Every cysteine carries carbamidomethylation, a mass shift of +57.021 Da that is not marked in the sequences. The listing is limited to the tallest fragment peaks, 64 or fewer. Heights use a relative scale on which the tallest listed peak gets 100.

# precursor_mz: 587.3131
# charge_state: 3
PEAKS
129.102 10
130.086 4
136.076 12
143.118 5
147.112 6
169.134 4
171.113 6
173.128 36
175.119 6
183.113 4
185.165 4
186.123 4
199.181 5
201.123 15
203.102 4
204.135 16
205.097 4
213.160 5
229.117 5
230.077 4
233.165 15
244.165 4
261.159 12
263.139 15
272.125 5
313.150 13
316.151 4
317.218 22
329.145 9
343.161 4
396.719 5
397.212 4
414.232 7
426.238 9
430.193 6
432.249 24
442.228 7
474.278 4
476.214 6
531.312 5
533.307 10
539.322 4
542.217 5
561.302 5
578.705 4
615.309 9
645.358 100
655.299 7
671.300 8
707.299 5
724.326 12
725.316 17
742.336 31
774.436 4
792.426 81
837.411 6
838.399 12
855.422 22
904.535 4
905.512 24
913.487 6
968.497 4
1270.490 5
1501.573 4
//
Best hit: SIDNPSGAIIFGGVDLGK (99%)
Modifications: none | Molecular formula: C78H126N20O26 | Calculated monoisotopic mass: 1758.9152 Da | Mass error: +1.3 ppm | Intensity explained: 79% | Backbone bonds with an ion: 13 of 17 | Organism: Sordaria macrospora | Precursor neutral mass: 1758.917 Da | Order not fixed by the main ion series: S1-I2, P5-G7
What each peak is:
| m/z | ion |
|---|---|
| 129.10 | y1-H2O |
| 130.09 | y1-NH3 |
| 143.12 | internal LG-CO |
| 147.11 | y1 |
| 171.11 | internal LG |
| 173.13 | a2 |
| 183.11 | b2-H2O |
| 186.12 | y2-H2O |
| 201.12 | b2 |
| 204.14 | y2 |
| 205.10 | internal FG |
| 229.12 | internal ID |
| 230.08 | internal DN |
| 233.17 | internal IF-CO |
| 261.16 | internal IF |
| 272.13 | internal GVD |
| 313.15 | internal PSGA |
| 316.15 | b3 |
| 317.22 | y3 |
| 329.15 | internal GGVD |
| 343.16 | internal IDN |
| 396.72 | y8^2 |
| 414.23 | y4-H2O |
| 426.24 | internal PSGAI |
| 430.19 | b4 |
| 432.25 | y4 |
| 531.31 | y5 |
| 539.32 | internal PSGAII |
| 645.36 | y7 |
| 671.30 | b7 |
| 724.33 | b8-H2O |
| 725.32 | b8-NH3 |
| 742.34 | b8 |
| 792.43 | y8 |
| 837.41 | b9-H2O |
| 838.40 | b9-NH3 |
| 855.42 | b9 |
| 905.51 | y9 |
| 968.50 | b10 |

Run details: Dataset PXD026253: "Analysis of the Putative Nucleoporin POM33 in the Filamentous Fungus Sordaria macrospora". Source species: Sordaria macrospora. The sample: material: mycelium; medium: biomalt maize medium (BMM), liquid; time: 3 days growth; extract: anti-TagRFP-T pulldown, in-gel tryptic digest. Proteins were cut into peptides with trypsin. The measurements were made on Q Exactive HF. Peaks come from MaxQuant's processed lists, in which most multiply charged fragments are given as 1+.